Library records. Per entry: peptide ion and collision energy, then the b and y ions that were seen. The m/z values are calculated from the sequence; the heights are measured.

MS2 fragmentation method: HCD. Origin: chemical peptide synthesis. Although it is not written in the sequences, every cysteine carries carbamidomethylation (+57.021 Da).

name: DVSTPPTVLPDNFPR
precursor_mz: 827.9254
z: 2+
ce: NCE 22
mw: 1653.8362
m_z: [215.103, 403.182, 626.838, 677.362, 720.878, 745.363, 797.404, 858.447, 910.488, 1155.616, 1252.668]
intensity: [3, 1, 100, 5, 2, 8, 2, 7, 2, 4, 15]
ion: ["b2", "b4", "y11++", "y12++", "y13++", "y6", "b8", "y7", "b9", "y10", "y11"]

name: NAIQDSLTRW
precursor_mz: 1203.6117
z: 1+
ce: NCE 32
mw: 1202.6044
m_z: [186.087, 299.171, 361.198, 427.230, 462.246, 542.257, 575.330, 629.289, 662.362, 742.373, 777.389, 843.421, 999.522, 1089.569]
intensity: [7, 13, 2, 3, 2, 4, 5, 9, 100, 3, 5, 3, 16, 3]
ion: ["b2", "b3", "y2", "b4", "y3", "b5", "y4", "b6", "y5", "b7", "y6", "b8", "b9", "y9"]

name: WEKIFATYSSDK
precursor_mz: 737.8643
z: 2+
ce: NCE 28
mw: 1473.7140
m_z: [147.113, 262.140, 316.129, 349.172, 436.204, 444.224, 516.256, 557.308, 580.303, 599.267, 644.825, 700.315, 704.377, 771.352, 775.414, 876.461, 918.420, 1031.504, 1039.525, 1159.599, 1213.589, 1288.642, 1328.616]
intensity: [12, 5, 32, 8, 12, 19, 1, 38, 60, 10, 11, 20, 8, 31, 6, 3, 100, 61, 1, 38, 2, 9, 5]
ion: ["y1", "y2", "b2", "y3", "y4", "b3", "y9++", "b4", "y10++", "y5", "y11++", "y6", "b5", "y7", "b6", "b7", "y8", "y9", "b8", "y10", "b10", "y11", "b11"]

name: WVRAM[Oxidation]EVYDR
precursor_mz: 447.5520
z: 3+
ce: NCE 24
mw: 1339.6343
m_z: [175.119, 227.108, 286.155, 290.146, 330.668, 395.189, 453.209, 528.251, 552.278, 577.785, 660.329, 681.320, 789.371, 888.440]
intensity: [8, 1, 2, 3, 3, 5, 32, 34, 8, 100, 2, 4, 7, 1]
ion: ["y1", "y3++", "b2", "y2", "b5++", "b6++", "y3", "y8++", "y4", "y9++", "b5", "y5", "b6", "b7"]

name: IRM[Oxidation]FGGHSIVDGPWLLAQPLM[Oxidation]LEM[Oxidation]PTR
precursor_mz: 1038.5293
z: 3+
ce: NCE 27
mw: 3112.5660
m_z: [175.119, 373.219, 451.719, 508.261, 520.255, 560.280, 615.308, 643.819, 649.297, 678.339, 692.346, 762.381, 785.385, 815.398, 841.927, 898.469, 909.417, 933.988, 942.989, 998.017, 1015.514, 1106.579, 1114.583, 1119.554, 1229.609, 1247.612, 1286.631, 1318.649, 1431.733]
intensity: [23, 27, 15, 12, 12, 27, 31, 19, 8, 8, 15, 19, 69, 12, 92, 62, 12, 50, 19, 46, 12, 8, 19, 100, 35, 31, 15, 31, 15]
ion: ["y1", "y3", "b8++", "b9++", "y4", "y9++", "b11++", "b12++", "y5", "b6", "b13++", "y6", "b14++", "b7", "b15++", "b16++", "y7", "b17++", "y16++", "b18++", "b9", "y19++", "b10", "y9", "b11", "y10", "b12", "y11", "y12"]